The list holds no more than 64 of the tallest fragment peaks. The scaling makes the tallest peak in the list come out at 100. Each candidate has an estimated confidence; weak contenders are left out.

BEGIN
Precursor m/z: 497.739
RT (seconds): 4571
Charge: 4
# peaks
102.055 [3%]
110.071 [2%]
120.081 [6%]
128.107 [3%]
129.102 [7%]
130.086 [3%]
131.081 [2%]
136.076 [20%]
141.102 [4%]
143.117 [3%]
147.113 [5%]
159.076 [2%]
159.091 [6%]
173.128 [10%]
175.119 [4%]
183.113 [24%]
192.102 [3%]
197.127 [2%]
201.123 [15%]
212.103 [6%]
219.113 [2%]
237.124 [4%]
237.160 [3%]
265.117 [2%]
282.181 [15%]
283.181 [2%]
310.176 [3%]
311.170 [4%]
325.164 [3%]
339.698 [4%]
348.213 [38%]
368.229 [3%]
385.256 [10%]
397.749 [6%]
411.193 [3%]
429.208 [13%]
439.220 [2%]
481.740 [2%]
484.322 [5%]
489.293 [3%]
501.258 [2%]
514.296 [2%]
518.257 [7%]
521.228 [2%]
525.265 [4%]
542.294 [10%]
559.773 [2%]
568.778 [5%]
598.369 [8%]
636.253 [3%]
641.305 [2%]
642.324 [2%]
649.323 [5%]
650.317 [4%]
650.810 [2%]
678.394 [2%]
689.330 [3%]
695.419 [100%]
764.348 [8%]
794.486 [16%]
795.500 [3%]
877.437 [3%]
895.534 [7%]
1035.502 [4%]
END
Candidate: K[+57.0215]GADIM[+15.9949]YTGTLDC[+57.0215]WRK (about even, 45%); alternatively [+57.0215]-KGADIM[+15.9949]YTGTLDC[+57.0215]WRK (less likely, 20%); alternatively KGAD[+57.0215]IM[+15.9949]YTGTLDC[+57.0215]WRK (less likely, 10%)
Measured neutral mass: 1986.927 Da
Identified fragments (best match):
129.10  y(1)-18
130.09  y(1)-17
136.08  Imm-Y
147.11  y(1)
159.09  Imm-W
325.16  y(4)(2+)
411.19  b(4)-18
429.21  b(4)
439.22  y(6)(2+)
481.74  p-64(4+)
489.29  y(3)
514.30  a(5)
518.26  y(8)(2+)
525.27  b(5)-17
542.29  b(5)
559.77  y(9)-18(2+)
568.78  y(9)(2+)
641.31  y(10)-18(2+)
649.32  y(4)
650.32  y(10)(2+)
689.33  b(6)
764.35  y(5)
877.44  y(6)
1035.50  y(8)

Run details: The sample analysed here came from Mus musculus. Sample details: genotype: wild type; material: heart; extract: integral membrane fraction (carbonate-extracted); time: adult. The enzyme used for digestion was trypsin.